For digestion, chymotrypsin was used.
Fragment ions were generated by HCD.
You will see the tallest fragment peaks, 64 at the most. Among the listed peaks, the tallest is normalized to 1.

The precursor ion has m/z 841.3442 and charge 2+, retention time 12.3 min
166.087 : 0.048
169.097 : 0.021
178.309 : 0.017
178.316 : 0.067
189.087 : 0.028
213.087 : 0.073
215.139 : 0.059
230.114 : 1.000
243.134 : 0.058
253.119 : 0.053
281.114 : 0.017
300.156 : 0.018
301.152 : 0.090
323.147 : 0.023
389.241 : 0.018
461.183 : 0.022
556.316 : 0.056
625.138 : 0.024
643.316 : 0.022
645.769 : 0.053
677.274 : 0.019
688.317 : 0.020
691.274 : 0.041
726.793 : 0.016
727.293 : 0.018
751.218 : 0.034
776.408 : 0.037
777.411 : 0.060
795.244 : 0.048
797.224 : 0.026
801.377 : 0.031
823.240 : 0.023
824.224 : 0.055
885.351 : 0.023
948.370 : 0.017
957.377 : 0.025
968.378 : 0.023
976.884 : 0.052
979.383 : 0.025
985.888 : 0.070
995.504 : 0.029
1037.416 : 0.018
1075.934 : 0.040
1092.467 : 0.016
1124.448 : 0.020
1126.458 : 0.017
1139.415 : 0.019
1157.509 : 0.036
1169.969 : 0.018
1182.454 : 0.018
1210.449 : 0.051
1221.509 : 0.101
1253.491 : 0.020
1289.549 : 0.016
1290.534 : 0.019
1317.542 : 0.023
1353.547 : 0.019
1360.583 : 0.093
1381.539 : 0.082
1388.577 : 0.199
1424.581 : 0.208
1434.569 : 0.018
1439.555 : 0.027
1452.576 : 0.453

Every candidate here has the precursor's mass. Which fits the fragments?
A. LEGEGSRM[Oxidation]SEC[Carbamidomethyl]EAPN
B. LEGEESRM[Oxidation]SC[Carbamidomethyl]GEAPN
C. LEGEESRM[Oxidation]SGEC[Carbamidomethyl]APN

It is C, LEGEESRM[Oxidation]SGEC[Carbamidomethyl]APN.

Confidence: near certain
Fragment assignments:
  230.114 y2
  1452.576 b13
  1424.581 a13
  1388.577 b13-CH4SO
  1221.509 b11
  301.152 y3
  1381.539 b12
  213.087 y2-NH3
  215.139 a2
  243.134 b2
  691.274 b12++
  1157.509 b11-CH4SO
  801.377 b7
  1439.555 y13
  1317.542 b12-CH4SO
  461.183 y4
  169.097 internal AP
  1253.491 y11
  1124.448 y10
  1353.547 a12
  1434.569 b13-H2O
  727.293 b13++ M+1
  1037.416 y9
  300.156 b3
  726.793 b13++
  1092.467 b10